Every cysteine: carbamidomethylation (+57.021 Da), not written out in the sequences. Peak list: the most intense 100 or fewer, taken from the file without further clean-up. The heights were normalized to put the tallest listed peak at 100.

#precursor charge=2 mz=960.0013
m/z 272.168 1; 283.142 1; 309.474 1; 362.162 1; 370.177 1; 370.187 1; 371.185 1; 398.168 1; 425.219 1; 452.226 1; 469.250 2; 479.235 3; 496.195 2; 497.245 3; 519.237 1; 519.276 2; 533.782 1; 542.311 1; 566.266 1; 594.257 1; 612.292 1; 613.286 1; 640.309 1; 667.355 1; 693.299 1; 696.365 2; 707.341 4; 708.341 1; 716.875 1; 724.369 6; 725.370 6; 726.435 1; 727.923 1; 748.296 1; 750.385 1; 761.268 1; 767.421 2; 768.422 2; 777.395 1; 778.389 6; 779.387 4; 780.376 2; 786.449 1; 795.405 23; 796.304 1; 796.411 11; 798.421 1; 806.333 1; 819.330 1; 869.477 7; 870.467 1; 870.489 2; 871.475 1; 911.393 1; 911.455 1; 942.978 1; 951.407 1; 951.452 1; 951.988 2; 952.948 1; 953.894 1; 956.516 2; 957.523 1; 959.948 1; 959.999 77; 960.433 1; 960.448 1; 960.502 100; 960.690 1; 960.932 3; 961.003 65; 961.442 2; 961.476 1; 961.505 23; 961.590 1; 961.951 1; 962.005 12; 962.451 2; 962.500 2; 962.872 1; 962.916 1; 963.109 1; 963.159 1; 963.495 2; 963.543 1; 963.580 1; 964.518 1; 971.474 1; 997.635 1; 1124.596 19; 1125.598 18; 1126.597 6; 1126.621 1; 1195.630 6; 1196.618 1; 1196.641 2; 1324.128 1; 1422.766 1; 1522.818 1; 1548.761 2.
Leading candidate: GPGWVNLAPASPGQLTTPR
Conf.: strong
Theoretical neutral mass: 1918.0061 Da
Precursor mass error: -9.4 ppm
Bond coverage: 6 of 18
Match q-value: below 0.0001
Precursor neutral mass: 1917.988 Da
Order not fixed by the main ion series: G1-V5, N6-L7, P9-A10, P12-T17, P18-R19
Peak assignments: 272.168 [y2], 869.477 [y8], 956.516 [y9], 1124.596 [y11], 1195.630 [y12], 1422.766 [y14], 497.245 [b5], 724.369 [b7], 795.405 [b8], 479.235 [b5-H2O], 594.257 [b6-NH3], 707.341 [b7-NH3], 777.395 [b8-H2O], 778.389 [b8-NH3], 469.250 [a5], 959.999 [parent++], 667.355 [internal PGWVNL], 708.341 [b7-NH3 M+1], 725.370 [b7 M+1], 779.387 [b8-NH3 M+1], 796.411 [b8 M+1], 957.523 [y9 M+1], 960.502 [parent++ M+1], 961.003 [parent++ M+2], 961.505 [parent++ M+3], 1125.598 [y11 M+1], 1126.597 [y11 M+2], 1196.641 [y12 M+1]

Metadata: The enzyme used for digestion was trypsin. These spectra were measured on timsTOF Pro.